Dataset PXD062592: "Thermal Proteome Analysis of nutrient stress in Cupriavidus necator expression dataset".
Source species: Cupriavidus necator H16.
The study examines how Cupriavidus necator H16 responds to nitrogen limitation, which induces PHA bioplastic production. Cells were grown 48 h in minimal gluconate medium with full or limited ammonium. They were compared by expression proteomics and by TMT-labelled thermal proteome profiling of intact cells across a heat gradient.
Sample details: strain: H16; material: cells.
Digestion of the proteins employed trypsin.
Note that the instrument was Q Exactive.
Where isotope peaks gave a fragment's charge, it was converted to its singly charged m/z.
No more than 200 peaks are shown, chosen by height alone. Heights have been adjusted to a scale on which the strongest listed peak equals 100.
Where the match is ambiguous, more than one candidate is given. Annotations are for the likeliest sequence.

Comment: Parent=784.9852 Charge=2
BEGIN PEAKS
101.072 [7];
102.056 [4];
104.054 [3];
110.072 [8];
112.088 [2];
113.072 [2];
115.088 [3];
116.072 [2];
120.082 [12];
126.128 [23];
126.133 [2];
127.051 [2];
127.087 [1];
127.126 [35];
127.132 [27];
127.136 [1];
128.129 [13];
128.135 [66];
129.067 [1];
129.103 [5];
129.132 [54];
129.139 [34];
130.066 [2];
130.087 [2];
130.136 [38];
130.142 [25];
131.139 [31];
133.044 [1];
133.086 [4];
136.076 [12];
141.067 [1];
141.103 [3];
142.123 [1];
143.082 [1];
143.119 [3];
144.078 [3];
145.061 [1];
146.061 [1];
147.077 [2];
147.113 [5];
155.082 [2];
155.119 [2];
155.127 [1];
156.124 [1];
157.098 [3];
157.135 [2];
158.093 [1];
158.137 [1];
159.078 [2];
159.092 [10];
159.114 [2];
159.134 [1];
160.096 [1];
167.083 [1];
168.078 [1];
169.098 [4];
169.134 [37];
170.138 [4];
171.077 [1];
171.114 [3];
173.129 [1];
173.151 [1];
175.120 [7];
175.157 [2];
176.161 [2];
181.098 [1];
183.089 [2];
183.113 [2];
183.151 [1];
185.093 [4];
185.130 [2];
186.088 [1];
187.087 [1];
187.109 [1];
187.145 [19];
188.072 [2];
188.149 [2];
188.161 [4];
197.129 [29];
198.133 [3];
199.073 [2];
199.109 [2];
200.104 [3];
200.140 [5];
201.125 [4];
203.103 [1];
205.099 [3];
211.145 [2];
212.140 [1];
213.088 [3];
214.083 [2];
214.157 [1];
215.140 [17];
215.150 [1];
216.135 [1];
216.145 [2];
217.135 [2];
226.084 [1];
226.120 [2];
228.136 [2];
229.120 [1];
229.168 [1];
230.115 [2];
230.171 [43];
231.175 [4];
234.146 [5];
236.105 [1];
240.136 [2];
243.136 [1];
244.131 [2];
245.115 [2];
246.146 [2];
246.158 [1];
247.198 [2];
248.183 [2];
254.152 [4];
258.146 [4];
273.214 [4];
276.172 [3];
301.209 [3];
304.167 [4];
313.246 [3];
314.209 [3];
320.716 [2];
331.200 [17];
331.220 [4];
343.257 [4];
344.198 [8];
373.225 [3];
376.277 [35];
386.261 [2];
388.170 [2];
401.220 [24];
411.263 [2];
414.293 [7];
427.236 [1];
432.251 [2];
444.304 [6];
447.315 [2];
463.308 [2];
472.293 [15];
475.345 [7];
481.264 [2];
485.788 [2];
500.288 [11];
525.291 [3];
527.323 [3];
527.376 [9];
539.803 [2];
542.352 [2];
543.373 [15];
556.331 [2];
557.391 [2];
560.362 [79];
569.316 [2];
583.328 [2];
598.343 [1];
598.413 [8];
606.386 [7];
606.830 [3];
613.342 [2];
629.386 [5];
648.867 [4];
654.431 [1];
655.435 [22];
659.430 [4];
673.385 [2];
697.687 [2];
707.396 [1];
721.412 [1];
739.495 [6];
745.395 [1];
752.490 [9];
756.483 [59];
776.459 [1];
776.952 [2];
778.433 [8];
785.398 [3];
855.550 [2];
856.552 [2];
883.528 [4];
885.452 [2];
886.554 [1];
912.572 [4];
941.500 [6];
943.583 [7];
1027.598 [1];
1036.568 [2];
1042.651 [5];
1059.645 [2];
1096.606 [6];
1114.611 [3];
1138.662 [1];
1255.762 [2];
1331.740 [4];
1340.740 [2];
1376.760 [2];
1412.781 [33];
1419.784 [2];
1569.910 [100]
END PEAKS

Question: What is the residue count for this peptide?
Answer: Number of residues: 13.

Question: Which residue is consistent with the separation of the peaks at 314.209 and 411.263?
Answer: A residue mass of 97.053, that of proline (P), matches the observed gap of 97.054.

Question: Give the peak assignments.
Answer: 376.277 -> y1+ +K[TMT6plex]; 463.308 -> y2+ +S; 560.362 -> y3+ +P; 659.430 -> y4+ +V; 756.483 -> y5+ +P; 855.550 -> y6+ +V; 912.572 -> y7+ +G; 1059.645 -> y8+ +F; 1255.762 -> y10+ +PV; 215.140 -> b2+ +TI; 314.209 -> b3+ +V; 411.263 -> b4+ +P; 542.352 -> y3-H2O+; 197.129 -> b2-H2O+; 187.145 -> a2+; 254.152 -> int(GVP); 304.167 -> int(VFG); 344.198 -> int(PVF); 401.220 -> int(PVFG); 500.288 -> int(PVFGV); 120.082 -> F immonium; 230.171 -> whole tag; 126.128 -> reporter; 126.133 -> reporter; 127.126 -> reporter; 127.132 -> reporter; 127.136 -> reporter; 128.129 -> reporter; 128.135 -> reporter; 129.132 -> reporter; 129.139 -> reporter; 130.136 -> reporter; 130.142 -> reporter; 131.139 -> reporter; 188.149 -> a2+ 13C; 198.133 -> b2-H2O+ 13C; 216.145 -> b2+ 13C; 231.175 -> whole tag 13C

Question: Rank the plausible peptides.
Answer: TIVPVFGVPVPSK[TMT6plex]
How sure: secure, 99%
Other possibilities: -

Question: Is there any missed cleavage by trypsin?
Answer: There are none.

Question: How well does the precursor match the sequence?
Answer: Calc. m/z 784.9843, error +1.1 ppm.

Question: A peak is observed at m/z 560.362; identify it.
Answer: Identity of m/z 560.362: y3+ - the last 3 residues (PSK), charge 1+.

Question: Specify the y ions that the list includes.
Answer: y1, y2, y3, y4, y5, y6, y7, y8 and y10.